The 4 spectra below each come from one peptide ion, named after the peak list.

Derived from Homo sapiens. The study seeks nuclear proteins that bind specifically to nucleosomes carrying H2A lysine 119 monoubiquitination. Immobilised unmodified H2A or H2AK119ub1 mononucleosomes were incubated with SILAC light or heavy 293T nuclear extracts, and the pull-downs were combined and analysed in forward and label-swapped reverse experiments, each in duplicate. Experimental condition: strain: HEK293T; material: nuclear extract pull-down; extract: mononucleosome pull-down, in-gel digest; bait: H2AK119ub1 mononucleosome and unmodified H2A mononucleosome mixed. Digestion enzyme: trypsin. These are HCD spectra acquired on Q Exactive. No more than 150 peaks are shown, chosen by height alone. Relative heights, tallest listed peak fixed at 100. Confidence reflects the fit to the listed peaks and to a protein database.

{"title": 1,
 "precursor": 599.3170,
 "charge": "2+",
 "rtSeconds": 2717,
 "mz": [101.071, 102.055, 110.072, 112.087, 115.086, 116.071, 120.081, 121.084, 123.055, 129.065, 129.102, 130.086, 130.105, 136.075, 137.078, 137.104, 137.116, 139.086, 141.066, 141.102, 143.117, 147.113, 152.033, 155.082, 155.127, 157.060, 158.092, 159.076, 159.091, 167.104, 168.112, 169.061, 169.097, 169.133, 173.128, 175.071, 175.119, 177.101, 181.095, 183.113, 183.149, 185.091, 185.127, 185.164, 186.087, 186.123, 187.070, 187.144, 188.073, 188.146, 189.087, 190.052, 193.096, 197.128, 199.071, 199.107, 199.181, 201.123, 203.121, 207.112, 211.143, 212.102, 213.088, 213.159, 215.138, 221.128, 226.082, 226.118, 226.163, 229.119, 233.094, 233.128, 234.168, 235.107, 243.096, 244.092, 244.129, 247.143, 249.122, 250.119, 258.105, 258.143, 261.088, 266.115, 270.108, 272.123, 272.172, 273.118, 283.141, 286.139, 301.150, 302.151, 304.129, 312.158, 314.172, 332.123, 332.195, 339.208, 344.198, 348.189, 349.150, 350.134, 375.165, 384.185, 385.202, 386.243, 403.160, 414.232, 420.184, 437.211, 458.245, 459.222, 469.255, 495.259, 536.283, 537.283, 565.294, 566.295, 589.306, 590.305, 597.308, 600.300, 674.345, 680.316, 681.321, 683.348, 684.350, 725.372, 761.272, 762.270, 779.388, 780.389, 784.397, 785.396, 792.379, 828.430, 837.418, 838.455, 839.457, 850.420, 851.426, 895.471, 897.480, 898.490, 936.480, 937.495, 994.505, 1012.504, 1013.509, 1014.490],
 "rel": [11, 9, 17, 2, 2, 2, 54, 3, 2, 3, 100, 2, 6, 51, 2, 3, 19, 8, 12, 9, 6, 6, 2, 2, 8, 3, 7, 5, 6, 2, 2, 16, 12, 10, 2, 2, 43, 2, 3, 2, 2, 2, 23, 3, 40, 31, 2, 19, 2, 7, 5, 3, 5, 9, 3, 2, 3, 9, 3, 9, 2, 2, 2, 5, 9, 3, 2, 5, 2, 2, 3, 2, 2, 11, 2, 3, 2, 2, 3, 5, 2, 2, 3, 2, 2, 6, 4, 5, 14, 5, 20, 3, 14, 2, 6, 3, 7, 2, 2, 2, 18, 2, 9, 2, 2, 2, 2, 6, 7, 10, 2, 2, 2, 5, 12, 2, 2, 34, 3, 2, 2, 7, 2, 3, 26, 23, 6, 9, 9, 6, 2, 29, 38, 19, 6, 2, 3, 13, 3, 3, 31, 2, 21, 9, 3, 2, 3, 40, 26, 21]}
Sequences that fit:
1. GKDLTFVFDR, probability 99%
Precursor neutral mass: 1196.619 Da
Interpreted peaks: 120.081 imm F | 175.119 y1 | 1012.504 y8 | 784.397 y6 | 186.123 b2 | 1013.509 y8 M+1 | 683.348 y5 | 897.480 y7 | 301.150 b3 | 785.396 y6 M+1 | 283.141 b3-H2O | 169.097 b2-NH3 | 536.283 y4 | 437.211 y3 | 898.490 y7 M+1 | 158.092 y1-NH3 | 420.184 y3-NH3 | 414.232 b4 | 684.350 y5 M+1 | 273.118 y2-NH3 | 495.259 int TFVF | 121.084 imm F M+1 | 994.505 y8-H2O | 302.151 b3 M+1 | 112.087 imm R-NH3 | 168.112 b2-H2O | 537.283 y4 M+1 | 384.185 y6-NH3(2+) | 258.143 b5(2+) | 348.189 int TFV

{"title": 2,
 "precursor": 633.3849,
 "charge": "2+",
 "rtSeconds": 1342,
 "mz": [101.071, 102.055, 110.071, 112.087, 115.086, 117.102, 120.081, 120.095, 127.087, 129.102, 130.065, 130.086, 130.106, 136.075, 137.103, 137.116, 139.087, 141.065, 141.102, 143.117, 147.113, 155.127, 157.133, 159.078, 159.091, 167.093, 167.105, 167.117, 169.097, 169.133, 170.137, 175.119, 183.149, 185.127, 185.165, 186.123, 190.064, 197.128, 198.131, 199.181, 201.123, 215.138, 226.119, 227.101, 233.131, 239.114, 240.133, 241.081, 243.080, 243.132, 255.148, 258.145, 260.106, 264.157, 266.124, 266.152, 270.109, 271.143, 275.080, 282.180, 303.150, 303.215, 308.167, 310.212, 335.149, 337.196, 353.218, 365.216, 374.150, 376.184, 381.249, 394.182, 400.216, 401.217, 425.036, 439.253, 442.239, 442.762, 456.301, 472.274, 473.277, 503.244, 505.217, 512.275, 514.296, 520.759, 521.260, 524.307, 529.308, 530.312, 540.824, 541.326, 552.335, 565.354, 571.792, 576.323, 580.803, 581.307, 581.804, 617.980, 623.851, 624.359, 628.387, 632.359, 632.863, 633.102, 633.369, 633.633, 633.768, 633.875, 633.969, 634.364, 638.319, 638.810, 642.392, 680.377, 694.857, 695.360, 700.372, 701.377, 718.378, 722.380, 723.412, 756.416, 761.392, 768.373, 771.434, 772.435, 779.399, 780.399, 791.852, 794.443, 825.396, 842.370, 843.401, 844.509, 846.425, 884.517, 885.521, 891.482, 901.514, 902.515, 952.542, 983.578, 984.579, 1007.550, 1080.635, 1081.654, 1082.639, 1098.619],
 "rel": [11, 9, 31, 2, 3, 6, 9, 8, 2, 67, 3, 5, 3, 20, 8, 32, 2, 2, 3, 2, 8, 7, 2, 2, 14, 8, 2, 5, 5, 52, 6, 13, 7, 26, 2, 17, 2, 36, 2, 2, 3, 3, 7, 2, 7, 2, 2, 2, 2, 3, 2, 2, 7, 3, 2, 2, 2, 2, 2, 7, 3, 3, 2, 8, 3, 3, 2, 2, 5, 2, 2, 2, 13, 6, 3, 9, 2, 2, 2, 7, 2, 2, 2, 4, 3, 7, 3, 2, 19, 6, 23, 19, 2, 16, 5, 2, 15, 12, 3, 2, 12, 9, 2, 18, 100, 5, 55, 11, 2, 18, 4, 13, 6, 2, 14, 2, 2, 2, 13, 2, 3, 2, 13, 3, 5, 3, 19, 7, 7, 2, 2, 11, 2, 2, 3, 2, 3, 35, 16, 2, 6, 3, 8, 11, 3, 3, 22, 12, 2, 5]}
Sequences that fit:
1. GKPVLELPERK, probability 99%
Precursor neutral mass: 1264.755 Da
Interpreted peaks: 129.102 y1-H2O | 884.517 y7 | 540.824 y9(2+) | 1080.635 y9 | 529.308 y4 | 771.434 y6 | 541.326 y9(2+) M+1 | 186.123 b2 | 885.521 y7 M+1 | 642.392 y5 | 983.578 y8 | 102.055 imm E | 439.253 int PVLE | 147.113 y1 | 310.212 int PVL | 772.435 y6 M+1 | 530.312 y4 M+1 | 169.097 b2-NH3 | 130.086 y1-NH3 | 984.579 y8 M+1 | 303.215 y2 | 130.106 y1-H2O M+1 | 112.087 imm R-NH3 | 552.335 int PVLEL | 442.762 y7(2+) | 266.152 b3-NH3 | 365.216 b4-NH3

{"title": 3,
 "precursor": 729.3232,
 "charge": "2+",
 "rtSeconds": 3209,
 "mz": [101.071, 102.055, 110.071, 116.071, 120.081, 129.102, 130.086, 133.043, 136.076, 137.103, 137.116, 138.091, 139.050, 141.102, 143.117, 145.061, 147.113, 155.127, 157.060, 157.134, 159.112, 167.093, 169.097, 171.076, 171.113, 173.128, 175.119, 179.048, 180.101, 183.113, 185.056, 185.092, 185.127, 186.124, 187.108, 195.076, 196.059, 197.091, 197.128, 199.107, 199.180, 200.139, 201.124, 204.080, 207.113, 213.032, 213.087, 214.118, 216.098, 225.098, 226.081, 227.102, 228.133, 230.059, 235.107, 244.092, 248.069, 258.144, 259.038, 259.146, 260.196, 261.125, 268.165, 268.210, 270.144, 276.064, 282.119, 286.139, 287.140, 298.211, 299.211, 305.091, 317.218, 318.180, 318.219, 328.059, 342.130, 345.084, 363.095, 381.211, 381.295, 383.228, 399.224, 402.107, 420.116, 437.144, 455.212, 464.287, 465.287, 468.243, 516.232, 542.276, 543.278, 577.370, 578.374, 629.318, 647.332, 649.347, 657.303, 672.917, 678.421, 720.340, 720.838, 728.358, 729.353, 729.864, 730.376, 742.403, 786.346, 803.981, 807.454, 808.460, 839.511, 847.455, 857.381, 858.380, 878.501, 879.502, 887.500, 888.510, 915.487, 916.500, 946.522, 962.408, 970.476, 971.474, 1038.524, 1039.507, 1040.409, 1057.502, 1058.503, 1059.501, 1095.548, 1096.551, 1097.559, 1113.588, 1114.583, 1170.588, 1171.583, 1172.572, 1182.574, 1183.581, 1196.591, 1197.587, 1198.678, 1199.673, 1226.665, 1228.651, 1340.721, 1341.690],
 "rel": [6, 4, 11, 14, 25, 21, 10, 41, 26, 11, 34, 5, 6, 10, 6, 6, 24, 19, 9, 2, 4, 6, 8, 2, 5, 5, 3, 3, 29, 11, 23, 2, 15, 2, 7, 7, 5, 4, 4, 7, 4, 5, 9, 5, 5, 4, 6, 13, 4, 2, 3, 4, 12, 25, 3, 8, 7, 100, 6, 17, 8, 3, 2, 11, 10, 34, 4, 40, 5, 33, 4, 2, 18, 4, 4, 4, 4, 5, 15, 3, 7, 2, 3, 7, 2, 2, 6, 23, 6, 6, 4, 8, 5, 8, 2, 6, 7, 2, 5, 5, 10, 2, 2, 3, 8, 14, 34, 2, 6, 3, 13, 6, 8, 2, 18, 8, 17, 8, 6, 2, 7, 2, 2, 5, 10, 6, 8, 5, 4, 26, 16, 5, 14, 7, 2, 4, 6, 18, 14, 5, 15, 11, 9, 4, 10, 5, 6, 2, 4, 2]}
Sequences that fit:
1. C[Carbamidomethyl]DSGC[Carbamidomethyl]AETLFGLK, probability 99%
Precursor neutral mass: 1456.632 Da
Interpreted peaks: 133.043 a1 | 276.064 b2 | 120.081 imm F | 147.113 y1 | 464.287 y4 | 129.102 y1-H2O | 317.218 y3 | 878.501 y8 | 363.095 b3 | 1182.574 y11 | 1095.548 y10 | 807.454 y7 | 1183.581 y11 M+1 | 130.086 y1-NH3 | 678.421 y6 | 1038.524 y9 | 879.502 y8 M+1 | 577.370 y5 | 260.196 y2 | 1096.551 y10 M+1 | 402.107 b4-H2O | 248.069 a2 | 465.287 y4 M+1 | 808.460 y7 M+1 | 345.084 b3-H2O | 102.055 imm E | 318.180 int LFG | 318.219 y3 M+1 | 1097.559 y10 M+2 | 305.091 int SGC[Carbamidomethyl] | 578.374 y5 M+1 | 420.116 b4

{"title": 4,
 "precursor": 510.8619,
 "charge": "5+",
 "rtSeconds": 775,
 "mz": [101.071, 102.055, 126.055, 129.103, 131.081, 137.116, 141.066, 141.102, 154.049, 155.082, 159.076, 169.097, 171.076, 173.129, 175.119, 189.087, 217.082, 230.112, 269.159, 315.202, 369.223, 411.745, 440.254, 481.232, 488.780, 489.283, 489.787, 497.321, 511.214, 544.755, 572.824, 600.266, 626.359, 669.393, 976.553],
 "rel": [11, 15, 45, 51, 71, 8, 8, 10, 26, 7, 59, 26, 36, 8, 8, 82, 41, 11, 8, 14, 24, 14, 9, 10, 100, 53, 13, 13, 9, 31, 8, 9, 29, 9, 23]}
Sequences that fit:
1. SESAASSTGKEDKQPAPGPVEKPPR, probability 90%
Precursor neutral mass: 2549.273 Da
Interpreted peaks: 488.780 y9(2+) | 189.087 a2 | 131.081 int SA-CO | 159.076 int SA | 489.283 y9(2+) M+1 | 217.082 b2 | 626.359 y5 | 169.097 int PA | 369.223 y3 | 976.553 y9 | 102.055 imm E | 411.745 y7(2+) | 489.787 y9(2+) M+2 | 497.321 y4 | 101.071 imm Q | 230.112 int SAA | 141.102 int PA-CO | 440.254 y8(2+) | 572.824 y11(2+) | 175.119 y1 | 141.066 int SA-H2O | 155.082 int PG